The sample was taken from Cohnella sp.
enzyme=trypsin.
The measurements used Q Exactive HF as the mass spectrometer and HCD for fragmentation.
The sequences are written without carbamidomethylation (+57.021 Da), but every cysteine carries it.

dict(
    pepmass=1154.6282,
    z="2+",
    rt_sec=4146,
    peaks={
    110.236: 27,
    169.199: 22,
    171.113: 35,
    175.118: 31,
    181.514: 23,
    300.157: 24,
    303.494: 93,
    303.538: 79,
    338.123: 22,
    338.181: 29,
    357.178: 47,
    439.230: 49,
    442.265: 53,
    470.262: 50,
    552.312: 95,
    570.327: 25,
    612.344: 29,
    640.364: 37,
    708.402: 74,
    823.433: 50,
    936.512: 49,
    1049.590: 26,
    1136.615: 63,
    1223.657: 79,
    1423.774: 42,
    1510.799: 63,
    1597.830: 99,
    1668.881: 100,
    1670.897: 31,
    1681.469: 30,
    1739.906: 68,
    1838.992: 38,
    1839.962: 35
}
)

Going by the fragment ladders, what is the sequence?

The precursor appears at m/z 1154.6282 with charge 2+; its neutral mass is 2307.242 Da.

y series read C-terminus first; origin at water plus a proton (19.018):
y1 175.118: +156.100 = R
y2 338.181: +163.063 = Y
y3 439.230: +101.049 = T
y4 552.312: +113.082 = L/I
y(n) 708.402: +156.090 = a gap, perhaps R, or G + V
y(n) 823.433: +115.031 = D
y(n) 936.512: +113.079 = L/I
y(n) 1049.590: +113.078 = L/I
y(n) 1136.615: +87.025 = S
y(n) 1223.657: +87.042 = S
y(n) 1423.774: +200.117 = a gap, perhaps L/I + S, or T + V
y(n) 1510.799: +87.025 = S
y(n) 1597.830: +87.031 = S
y(n) 1668.881: +71.051 = A
y(n) 1739.906: +71.025 = A
y(n) 1838.992: +99.086 = V
Subtracting the last y ion from MH+: 469.26 = an unresolved gap

b series, read from the N-terminus, starting from a proton (1.007):
b2 171.113: +170.106 = a gap, perhaps A + V, or G + L/I
b3 300.157: +129.044 = E
b4 357.178: +57.021 = G
b5 470.262: +113.084 = L/I
b7 640.364: +170.102 = a gap, perhaps A + V, or G + L/I

What the steps support is [170.106 Da]EGLVAASS[200.117 Da]SSLLD[156.090 Da]LTYR; they leave the rest open. Read L as L or I.

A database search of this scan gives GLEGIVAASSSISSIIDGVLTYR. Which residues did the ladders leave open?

170.106: GL, 170.106 by calculation
200.117: SI, 200.116 by calculation
156.090: GV, 156.090 by calculation
Total: 2307.232 Da calculated, 2307.242 Da from the precursor.

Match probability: 99%
Annotated peaks:
b2	171.113
y1	175.118
b3	300.157
y2	338.181
b4	357.178
y3	439.230
a5	442.265
b5	470.262
y4	552.312
y11++	612.344
b7	640.364
y6	708.402
y7	823.433
y8	936.512
y9	1049.590
y10	1136.615
y11	1223.657
y13	1423.774
y14	1510.799
y15	1597.830
y16	1668.881
y17	1739.906
y18	1838.992